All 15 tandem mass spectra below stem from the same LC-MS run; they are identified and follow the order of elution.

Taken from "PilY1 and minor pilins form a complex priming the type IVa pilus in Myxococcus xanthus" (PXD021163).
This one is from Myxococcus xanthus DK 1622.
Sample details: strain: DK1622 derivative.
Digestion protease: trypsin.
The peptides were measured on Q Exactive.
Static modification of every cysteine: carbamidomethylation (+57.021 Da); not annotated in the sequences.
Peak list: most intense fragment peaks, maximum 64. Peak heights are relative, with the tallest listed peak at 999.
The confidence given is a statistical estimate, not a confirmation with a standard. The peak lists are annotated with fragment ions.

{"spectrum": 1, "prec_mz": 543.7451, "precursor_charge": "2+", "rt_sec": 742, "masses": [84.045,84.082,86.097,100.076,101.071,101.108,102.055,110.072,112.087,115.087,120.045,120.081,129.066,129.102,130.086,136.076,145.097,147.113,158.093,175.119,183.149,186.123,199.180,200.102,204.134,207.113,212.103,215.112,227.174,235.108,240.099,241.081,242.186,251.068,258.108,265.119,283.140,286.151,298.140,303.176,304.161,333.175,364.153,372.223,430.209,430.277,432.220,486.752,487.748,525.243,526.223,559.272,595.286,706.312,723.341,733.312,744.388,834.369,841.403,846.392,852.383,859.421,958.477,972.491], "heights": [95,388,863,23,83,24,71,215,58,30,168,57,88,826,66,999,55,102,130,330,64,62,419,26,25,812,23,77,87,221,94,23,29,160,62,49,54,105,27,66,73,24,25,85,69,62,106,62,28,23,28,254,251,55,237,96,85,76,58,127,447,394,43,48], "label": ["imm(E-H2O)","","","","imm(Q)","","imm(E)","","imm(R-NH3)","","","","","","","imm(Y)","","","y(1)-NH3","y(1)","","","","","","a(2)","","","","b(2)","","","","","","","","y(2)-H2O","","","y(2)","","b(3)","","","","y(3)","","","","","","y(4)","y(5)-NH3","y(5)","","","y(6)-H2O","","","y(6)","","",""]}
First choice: AYEQYQER
Certainty: secure, 99%
Not ruled out: none found
PTMs: none; Monoisotopic mass: 1085.4778 Da; Precursor mass error: -2.0 ppm; Protein's organism: Myxococcus xanthus; Precursor neutral mass: 1085.476 Da; Order taken from the database: A1-Y2

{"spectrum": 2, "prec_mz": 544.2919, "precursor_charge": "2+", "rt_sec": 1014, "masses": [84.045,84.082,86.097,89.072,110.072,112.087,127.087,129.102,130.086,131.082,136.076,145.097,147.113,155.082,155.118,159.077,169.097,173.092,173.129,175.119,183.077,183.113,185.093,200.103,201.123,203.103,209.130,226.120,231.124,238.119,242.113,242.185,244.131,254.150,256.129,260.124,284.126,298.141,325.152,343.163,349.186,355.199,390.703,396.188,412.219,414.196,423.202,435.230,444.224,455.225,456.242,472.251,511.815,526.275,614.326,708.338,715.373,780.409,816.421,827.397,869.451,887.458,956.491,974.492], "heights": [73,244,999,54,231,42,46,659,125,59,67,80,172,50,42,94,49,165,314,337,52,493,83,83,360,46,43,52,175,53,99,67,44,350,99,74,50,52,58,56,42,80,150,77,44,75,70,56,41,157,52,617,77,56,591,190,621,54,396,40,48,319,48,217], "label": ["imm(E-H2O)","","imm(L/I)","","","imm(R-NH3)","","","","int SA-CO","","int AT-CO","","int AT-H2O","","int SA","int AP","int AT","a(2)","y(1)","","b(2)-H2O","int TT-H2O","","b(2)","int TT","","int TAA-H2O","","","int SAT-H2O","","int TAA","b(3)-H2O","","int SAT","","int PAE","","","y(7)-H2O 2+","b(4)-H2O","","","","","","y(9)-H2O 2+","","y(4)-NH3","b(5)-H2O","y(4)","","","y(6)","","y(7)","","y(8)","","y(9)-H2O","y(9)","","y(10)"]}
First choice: LSATTAAPAER
Certainty: secure, 99%
Not ruled out: none found
PTMs: none; Monoisotopic mass: 1086.5669 Da; Precursor mass error: +2.1 ppm; Protein's organism: Myxococcus xanthus; Precursor neutral mass: 1086.569 Da; Order taken from the database: P8-E10

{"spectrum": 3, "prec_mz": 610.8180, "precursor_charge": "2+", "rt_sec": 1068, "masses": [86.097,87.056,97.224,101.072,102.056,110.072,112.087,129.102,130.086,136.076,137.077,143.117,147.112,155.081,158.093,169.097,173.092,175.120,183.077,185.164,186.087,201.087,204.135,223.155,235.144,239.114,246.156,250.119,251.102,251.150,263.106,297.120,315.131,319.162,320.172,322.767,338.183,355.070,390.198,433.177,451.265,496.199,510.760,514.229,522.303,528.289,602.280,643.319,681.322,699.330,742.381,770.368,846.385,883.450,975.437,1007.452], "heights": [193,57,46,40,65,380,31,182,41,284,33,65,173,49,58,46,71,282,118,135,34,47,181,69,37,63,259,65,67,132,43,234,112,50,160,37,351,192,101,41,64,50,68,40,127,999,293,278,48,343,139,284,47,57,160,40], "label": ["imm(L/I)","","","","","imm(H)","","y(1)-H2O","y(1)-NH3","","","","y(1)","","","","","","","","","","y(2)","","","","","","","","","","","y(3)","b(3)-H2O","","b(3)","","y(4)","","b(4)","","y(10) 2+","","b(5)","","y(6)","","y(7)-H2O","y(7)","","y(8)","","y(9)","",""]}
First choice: VTHIAPPDADGK
Certainty: secure, 99%
Not ruled out: none found
PTMs: none; Monoisotopic mass: 1219.6197 Da; Precursor mass error: +1.4 ppm; Protein's organism: Myxococcus xanthus; Precursor neutral mass: 1219.621 Da; Order taken from the database: V1-T2, P7-D8
Likely co-fragmented peptide: EANYVDPQQR (2+), giving 175.120 is y(1), 201.087 is b(2), 315.131 is b(3), 528.289 is y(4), 643.319 is y(5), 742.381 is y(6)

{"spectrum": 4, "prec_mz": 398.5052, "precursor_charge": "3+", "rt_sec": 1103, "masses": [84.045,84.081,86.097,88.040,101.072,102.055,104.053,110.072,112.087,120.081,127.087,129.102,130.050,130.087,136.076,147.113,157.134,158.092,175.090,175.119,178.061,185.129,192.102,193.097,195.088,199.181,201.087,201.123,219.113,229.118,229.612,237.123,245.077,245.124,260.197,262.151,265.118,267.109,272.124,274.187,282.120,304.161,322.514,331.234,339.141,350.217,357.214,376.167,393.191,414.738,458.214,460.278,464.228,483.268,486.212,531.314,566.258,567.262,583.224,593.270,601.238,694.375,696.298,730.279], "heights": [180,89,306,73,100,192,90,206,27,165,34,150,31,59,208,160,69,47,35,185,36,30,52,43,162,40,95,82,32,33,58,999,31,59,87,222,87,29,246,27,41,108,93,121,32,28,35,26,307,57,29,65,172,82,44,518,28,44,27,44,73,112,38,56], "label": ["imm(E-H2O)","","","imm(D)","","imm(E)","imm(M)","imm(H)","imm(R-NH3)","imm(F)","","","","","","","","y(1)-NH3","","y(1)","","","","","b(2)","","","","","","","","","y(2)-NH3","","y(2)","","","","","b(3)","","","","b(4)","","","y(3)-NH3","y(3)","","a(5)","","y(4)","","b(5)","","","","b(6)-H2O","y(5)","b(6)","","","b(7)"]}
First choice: GHSGFDEAMSR
Certainty: secure, 99%
Not ruled out: none found
PTMs: none; Monoisotopic mass: 1192.4931 Da; Precursor mass error: +0.5 ppm; Protein's organism: Myxococcus xanthus; Precursor neutral mass: 1192.494 Da; Order taken from the database: G1-H2

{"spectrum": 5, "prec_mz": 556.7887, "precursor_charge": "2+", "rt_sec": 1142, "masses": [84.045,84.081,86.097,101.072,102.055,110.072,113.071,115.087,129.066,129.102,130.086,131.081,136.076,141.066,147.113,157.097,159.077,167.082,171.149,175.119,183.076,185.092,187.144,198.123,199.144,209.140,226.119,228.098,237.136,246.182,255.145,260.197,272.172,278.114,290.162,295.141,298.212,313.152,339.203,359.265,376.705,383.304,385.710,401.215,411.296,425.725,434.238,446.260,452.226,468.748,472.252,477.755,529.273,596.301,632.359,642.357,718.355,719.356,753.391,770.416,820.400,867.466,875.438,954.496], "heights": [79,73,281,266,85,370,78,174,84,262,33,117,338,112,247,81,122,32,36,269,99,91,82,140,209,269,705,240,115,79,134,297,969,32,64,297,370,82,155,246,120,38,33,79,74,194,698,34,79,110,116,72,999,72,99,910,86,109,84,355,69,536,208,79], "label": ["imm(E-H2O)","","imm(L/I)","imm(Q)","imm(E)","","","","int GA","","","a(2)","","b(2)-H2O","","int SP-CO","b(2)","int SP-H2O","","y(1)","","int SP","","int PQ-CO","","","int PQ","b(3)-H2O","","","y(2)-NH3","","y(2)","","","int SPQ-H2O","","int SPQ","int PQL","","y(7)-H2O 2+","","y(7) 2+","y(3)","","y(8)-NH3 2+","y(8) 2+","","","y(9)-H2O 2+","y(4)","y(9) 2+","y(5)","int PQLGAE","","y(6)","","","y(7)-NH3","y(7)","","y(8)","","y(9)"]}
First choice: ASSPQLGAEPR
Certainty: secure, 99%
Not ruled out: none found
PTMs: none; Monoisotopic mass: 1111.5622 Da; Precursor mass error: +0.6 ppm; Protein's organism: Myxococcus xanthus; Precursor neutral mass: 1111.563 Da; Order taken from the database: A1-S2

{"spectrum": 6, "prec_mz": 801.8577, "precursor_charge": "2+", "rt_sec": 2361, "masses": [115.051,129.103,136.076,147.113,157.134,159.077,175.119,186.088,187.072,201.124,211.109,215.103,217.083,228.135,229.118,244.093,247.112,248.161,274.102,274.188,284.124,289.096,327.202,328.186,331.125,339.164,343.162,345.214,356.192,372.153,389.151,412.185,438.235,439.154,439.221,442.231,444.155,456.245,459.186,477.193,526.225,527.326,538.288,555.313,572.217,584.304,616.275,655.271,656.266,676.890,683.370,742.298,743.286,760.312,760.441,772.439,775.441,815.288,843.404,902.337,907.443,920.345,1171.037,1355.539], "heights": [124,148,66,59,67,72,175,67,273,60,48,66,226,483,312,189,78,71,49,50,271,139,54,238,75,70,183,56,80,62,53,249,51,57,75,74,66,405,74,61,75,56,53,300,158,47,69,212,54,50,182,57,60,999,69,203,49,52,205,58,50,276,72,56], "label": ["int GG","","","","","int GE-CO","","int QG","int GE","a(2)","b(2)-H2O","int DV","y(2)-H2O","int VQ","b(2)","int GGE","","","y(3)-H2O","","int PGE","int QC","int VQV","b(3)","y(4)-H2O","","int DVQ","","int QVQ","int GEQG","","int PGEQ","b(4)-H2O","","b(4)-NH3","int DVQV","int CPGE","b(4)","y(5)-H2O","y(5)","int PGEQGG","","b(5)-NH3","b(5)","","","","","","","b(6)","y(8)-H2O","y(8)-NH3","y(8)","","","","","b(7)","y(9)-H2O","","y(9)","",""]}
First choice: LDVQVQCPGEQGGES
Certainty: secure, 99%
Not ruled out: none found
PTMs: only the fixed ones; Monoisotopic mass: 1601.6992 Da; Precursor mass error: +1.1 ppm; Protein's organism: Myxococcus xanthus; Precursor neutral mass: 1601.701 Da; Order taken from the database: L1-D2, P8-E10, Q11-S15

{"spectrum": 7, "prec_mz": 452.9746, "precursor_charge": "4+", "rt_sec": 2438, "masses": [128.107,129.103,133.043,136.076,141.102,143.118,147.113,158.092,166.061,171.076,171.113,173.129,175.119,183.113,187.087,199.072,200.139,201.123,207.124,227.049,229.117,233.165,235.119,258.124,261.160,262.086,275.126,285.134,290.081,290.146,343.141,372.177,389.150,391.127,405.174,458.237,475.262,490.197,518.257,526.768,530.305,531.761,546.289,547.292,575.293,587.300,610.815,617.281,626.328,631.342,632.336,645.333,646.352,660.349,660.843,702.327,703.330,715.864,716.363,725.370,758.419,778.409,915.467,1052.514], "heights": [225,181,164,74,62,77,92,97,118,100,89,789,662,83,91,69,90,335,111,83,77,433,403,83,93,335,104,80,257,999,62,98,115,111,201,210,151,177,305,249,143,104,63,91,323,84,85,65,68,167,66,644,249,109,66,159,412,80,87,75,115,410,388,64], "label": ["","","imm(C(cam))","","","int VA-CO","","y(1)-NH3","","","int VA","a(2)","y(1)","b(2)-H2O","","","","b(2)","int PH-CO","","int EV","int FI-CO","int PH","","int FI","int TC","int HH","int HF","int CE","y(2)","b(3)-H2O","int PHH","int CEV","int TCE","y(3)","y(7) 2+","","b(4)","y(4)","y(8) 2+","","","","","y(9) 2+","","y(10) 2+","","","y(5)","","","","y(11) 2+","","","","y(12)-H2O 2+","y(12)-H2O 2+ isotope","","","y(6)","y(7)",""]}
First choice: VTCEVAPHHFILDDR
Certainty: secure, 99%
Not ruled out: none found
PTMs: only the fixed ones; Monoisotopic mass: 1807.8676 Da; Precursor mass error: +1.0 ppm; Protein's organism: Myxococcus xanthus; Precursor neutral mass: 1807.869 Da; Order taken from the database: V1-T2, C3-E4

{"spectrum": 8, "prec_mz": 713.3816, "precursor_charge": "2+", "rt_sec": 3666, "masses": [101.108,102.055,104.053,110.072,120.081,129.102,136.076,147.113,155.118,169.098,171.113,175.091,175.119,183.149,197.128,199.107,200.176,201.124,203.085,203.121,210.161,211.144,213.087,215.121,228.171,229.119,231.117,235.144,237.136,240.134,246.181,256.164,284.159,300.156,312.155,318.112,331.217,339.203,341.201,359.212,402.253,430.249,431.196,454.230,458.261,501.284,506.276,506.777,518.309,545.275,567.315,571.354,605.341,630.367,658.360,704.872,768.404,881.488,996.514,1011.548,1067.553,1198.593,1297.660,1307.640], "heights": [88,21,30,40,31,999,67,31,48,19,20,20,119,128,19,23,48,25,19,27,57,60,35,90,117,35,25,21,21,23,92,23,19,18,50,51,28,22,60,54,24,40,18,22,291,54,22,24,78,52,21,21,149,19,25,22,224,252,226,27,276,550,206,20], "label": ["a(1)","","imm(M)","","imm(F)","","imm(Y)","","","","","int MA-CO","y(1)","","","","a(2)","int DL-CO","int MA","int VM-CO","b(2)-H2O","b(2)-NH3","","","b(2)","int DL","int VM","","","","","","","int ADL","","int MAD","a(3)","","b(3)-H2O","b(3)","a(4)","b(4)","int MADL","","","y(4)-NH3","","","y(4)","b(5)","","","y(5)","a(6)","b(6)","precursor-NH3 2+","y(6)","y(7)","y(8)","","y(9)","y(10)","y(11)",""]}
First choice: KVMADLYSPFVR
Certainty: secure, 99%
Not ruled out: none found
PTMs: none; Monoisotopic mass: 1424.7486 Da; Precursor mass error: +0.0 ppm; Protein's organism: Myxococcus xanthus; Precursor neutral mass: 1424.749 Da; Order taken from the database: P9-V11

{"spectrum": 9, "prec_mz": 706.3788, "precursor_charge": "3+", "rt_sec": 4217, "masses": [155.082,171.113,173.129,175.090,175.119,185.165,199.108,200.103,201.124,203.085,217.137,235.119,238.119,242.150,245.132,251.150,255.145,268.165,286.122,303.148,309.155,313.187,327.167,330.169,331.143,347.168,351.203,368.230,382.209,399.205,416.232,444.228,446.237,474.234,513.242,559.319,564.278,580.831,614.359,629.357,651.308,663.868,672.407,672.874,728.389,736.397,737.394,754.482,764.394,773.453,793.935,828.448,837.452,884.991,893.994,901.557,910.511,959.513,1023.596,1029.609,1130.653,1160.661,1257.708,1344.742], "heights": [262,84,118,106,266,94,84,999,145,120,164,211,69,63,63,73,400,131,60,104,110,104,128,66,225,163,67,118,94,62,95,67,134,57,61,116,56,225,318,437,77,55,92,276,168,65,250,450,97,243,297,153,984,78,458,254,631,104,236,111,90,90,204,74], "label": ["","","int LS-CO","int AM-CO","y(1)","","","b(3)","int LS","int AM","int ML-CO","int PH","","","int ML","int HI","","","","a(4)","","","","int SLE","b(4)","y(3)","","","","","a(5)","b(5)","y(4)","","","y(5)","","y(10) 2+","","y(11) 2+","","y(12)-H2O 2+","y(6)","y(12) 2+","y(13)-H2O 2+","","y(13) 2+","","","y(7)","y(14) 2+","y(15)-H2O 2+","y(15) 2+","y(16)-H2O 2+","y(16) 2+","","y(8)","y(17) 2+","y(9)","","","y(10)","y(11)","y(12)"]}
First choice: GAAMLSLESPHIHTLLVGDR
Certainty: secure, 99%
Not ruled out: none found
PTMs: none; Monoisotopic mass: 2116.1099 Da; Precursor mass error: +2.2 ppm; Protein's organism: Myxococcus xanthus; Precursor neutral mass: 2116.115 Da; Order taken from the database: G1-A3, G18-D19

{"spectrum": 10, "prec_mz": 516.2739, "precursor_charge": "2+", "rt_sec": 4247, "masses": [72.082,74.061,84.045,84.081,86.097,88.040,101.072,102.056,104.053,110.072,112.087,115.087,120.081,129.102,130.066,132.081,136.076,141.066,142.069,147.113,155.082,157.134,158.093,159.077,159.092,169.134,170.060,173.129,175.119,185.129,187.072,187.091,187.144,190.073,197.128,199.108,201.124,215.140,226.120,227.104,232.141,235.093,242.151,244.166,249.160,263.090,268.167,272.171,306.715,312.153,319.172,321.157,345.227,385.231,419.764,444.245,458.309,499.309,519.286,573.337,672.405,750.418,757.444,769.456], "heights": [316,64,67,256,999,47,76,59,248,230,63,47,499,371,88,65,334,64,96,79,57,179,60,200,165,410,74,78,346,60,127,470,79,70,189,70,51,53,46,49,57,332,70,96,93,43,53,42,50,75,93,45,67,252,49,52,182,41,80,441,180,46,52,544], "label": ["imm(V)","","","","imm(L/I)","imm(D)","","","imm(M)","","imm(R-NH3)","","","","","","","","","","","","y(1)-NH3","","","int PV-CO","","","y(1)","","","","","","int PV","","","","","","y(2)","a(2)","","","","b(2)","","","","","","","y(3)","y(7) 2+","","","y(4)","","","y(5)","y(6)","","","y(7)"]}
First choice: MMPVDLLGR
Certainty: secure, 99%
Not ruled out: none found
PTMs: none; Monoisotopic mass: 1030.5304 Da; Precursor mass error: +2.8 ppm; Protein's organism: Myxococcus xanthus; Precursor neutral mass: 1030.533 Da; Order taken from the database: none

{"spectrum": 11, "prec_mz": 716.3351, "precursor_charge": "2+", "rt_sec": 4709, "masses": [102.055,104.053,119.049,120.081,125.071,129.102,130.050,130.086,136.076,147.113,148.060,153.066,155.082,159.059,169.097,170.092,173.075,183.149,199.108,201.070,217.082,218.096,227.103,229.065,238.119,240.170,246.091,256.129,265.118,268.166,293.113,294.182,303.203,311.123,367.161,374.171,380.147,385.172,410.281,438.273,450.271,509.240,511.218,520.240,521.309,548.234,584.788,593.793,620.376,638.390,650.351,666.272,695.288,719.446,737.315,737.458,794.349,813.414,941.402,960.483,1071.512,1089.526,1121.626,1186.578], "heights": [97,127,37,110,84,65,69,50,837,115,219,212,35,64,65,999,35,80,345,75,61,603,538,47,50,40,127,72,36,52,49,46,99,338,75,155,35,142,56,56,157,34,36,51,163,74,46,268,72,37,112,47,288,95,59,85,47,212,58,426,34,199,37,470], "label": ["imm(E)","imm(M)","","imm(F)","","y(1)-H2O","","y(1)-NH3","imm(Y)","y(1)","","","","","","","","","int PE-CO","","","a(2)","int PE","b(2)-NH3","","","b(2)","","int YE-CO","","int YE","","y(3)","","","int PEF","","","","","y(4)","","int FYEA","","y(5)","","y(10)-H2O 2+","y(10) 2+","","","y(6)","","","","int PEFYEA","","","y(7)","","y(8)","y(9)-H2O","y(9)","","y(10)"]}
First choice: NMPEFYEAFGVK
Certainty: secure, 99%
Not ruled out: none found
PTMs: none; Monoisotopic mass: 1430.6540 Da; Precursor mass error: +1.1 ppm; Protein's organism: Myxococcus xanthus; Precursor neutral mass: 1430.656 Da; Order taken from the database: N1-M2, G10-V11
Likely co-fragmented peptide: GLGPITVVPASEYE (2+), giving 148.060 is y(1), 311.123 is y(2), 438.273 is b(5), 638.390 is b(7), 695.288 is y(6), 737.458 is b(8), 1121.626 is b(12)

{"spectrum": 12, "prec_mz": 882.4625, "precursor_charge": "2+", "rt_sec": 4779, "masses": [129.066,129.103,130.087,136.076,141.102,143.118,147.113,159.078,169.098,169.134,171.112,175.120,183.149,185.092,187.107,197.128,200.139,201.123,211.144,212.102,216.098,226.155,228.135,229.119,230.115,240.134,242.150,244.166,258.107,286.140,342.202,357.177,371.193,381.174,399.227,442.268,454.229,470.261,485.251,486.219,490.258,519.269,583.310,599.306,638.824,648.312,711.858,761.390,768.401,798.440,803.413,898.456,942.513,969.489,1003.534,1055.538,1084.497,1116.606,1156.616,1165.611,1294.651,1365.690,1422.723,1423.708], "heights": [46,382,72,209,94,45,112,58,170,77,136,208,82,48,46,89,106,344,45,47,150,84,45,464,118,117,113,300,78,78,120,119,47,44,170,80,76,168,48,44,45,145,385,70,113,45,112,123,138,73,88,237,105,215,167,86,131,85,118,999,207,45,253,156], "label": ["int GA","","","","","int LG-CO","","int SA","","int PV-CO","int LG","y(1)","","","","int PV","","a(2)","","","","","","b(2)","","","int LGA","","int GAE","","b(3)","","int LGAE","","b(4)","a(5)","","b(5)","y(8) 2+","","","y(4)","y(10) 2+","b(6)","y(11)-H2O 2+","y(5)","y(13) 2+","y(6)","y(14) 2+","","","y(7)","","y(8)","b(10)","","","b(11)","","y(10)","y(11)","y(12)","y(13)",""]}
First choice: DLLGAEPVAHLESAWR
Certainty: secure, 99%
Not ruled out: none found
PTMs: none; Monoisotopic mass: 1762.9002 Da; Precursor mass error: +5.8 ppm; Protein's organism: Myxococcus xanthus; Precursor neutral mass: 1762.910 Da; Order taken from the database: D1-L2, P7-V8, S13-W15

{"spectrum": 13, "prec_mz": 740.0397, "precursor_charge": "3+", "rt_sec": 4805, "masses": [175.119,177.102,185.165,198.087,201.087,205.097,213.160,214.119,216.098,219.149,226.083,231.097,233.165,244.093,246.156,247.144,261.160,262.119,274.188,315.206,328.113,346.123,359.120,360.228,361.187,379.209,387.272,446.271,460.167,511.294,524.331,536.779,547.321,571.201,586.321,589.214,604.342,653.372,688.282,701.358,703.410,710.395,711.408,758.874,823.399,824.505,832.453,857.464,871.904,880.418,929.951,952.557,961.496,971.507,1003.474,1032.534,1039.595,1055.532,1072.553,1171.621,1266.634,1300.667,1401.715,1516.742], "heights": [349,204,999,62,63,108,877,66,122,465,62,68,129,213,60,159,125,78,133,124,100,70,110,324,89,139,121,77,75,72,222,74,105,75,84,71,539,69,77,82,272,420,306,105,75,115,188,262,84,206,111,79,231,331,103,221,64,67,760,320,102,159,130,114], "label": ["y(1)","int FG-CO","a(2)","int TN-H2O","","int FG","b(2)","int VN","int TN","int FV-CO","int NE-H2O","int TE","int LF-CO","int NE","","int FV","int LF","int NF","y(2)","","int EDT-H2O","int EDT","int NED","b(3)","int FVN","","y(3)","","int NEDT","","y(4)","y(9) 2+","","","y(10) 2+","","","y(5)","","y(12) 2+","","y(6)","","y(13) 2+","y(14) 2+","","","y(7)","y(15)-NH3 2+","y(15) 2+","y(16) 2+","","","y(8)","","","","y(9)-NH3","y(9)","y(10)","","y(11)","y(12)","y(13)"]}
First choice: VLFVNEDTEVTNFGEHLVR
Certainty: probable, 90%
Not ruled out: none found
PTMs: none; Monoisotopic mass: 2217.1066 Da; Precursor mass error: -4.2 ppm; Protein's organism: Myxococcus xanthus; Precursor neutral mass: 2217.097 Da; Order taken from the database: V1-L2
Likely co-fragmented peptide: KVVAGGGAALQSFAEEVGTTVAR (3+), giving 246.156 is y(2), 446.271 is y(4), 547.321 is y(5), 604.342 is y(6), 703.410 is y(7), 824.505 is b(10), 832.453 is y(8), 952.557 is b(11), 961.496 is y(9), 1032.534 is y(10), 1039.595 is b(12), 1266.634 is y(12)

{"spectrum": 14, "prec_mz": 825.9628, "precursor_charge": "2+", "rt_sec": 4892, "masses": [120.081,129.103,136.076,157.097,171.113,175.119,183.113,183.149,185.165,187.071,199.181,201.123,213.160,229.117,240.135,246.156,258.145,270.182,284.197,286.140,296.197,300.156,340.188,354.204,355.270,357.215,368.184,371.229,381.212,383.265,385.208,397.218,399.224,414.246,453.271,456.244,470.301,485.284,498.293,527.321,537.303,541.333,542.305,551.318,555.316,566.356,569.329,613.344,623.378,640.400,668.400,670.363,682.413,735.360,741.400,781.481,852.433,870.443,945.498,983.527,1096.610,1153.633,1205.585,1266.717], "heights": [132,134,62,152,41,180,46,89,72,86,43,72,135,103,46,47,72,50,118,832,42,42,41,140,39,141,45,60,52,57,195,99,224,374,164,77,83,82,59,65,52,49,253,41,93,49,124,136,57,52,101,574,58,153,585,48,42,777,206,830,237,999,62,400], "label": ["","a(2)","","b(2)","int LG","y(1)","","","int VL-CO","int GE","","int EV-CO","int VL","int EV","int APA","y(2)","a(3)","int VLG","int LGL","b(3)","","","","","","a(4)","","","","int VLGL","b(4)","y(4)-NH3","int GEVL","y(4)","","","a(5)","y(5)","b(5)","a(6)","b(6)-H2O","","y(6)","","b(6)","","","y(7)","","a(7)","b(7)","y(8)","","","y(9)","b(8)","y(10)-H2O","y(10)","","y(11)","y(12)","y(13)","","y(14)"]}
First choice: VGEVLGLLEAGAGAPAAR
Certainty: probable, 90%
Not ruled out: none found
PTMs: none; Monoisotopic mass: 1649.9101 Da; Precursor mass error: +0.6 ppm; Precursor neutral mass: 1649.911 Da; Order taken from the database: V1-G2, P15-A16

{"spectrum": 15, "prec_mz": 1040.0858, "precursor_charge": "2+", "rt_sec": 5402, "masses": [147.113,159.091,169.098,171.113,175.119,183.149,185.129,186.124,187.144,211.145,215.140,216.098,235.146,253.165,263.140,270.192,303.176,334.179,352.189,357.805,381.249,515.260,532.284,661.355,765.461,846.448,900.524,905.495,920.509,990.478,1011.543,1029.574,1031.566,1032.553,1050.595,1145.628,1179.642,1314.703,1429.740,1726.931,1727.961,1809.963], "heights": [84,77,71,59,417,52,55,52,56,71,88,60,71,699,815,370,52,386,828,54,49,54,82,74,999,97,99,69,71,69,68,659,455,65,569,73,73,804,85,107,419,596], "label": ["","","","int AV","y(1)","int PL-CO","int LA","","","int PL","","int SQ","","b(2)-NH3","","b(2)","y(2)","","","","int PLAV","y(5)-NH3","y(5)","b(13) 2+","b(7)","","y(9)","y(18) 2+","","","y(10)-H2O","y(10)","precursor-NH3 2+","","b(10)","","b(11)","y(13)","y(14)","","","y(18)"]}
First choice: IRPLAVDVADEAALIAASQR
Certainty: probable, 90%
Not ruled out: none found
PTMs: none; Monoisotopic mass: 2078.1484 Da; Precursor mass error: +4.2 ppm; Protein's organism: Myxococcus xanthus; Precursor neutral mass: 2078.157 Da; Order taken from the database: I1-R2, P3-V6, V8-D10, A16-S18